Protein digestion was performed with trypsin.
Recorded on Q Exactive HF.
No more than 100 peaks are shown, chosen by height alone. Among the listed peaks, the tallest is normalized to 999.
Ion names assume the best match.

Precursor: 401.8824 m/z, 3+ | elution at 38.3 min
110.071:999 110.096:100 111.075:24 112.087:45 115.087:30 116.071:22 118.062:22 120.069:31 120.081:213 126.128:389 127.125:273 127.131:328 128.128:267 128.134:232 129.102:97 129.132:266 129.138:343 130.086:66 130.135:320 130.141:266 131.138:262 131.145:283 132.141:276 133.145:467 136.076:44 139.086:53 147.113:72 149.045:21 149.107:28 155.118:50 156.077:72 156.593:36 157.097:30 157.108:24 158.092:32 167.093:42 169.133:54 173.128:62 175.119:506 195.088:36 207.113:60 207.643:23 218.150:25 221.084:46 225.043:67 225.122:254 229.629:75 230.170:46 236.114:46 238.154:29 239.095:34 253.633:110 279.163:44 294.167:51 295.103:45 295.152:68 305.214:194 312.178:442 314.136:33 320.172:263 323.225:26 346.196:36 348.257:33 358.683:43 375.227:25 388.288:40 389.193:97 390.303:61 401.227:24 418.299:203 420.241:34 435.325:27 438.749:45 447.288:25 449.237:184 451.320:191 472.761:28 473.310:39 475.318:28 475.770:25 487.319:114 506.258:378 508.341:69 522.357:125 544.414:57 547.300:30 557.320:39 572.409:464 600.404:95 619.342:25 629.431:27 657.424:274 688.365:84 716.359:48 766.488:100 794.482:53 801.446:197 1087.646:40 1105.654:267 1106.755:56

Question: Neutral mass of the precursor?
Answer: Applying (m/z − 1.00728) × 3 yields 1202.625 Da.

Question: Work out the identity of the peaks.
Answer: {"110.071": "imm. H", "175.119": "y1", "133.145": "tag reporter", "312.178": "y2", "126.128": "tag reporter", "506.258": "y4", "129.138": "tag reporter", "127.131": "tag reporter", "130.135": "tag reporter", "131.145": "tag reporter", "132.141": "tag reporter", "657.424": "b4-98", "127.125": "tag reporter", "128.128": "tag reporter", "130.141": "tag reporter", "129.132": "tag reporter", "131.138": "tag reporter", "225.122": "y3^2", "128.134": "tag reporter", "418.299": "b1", "305.214": "cleaved tag", "449.237": "y3", "487.319": "b2-98", "253.633": "y4^2", "600.404": "b3-98", "688.365": "y6-98", "295.152": "y2-17", "390.303": "a1", "794.482": "b5-98", "294.167": "y2-18", "112.087": "imm. R-17", "167.093": "internal GH-28", "195.088": "internal GH", "156.593": "y2^2", "158.092": "y1-17", "619.342": "y5", "111.075": "imm. H M+1", "157.108": "y1-18"}

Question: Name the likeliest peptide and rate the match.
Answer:
1. [+304.2071]-LS[+79.9663]LGHHR (prob. 0.99)

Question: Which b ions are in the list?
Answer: b1.

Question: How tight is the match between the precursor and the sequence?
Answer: Taking 401.8821 as the calculated m/z, the error equals +0.6 ppm.

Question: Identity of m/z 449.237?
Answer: The peak at m/z 449.237 comes from y3, that is, the last 3 residues (HHR), charge 1+.

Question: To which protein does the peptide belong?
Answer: von Willebrand factor A domain containing 5B2 (Vwa5b2, D4A7U5), residues 1035 to 1041.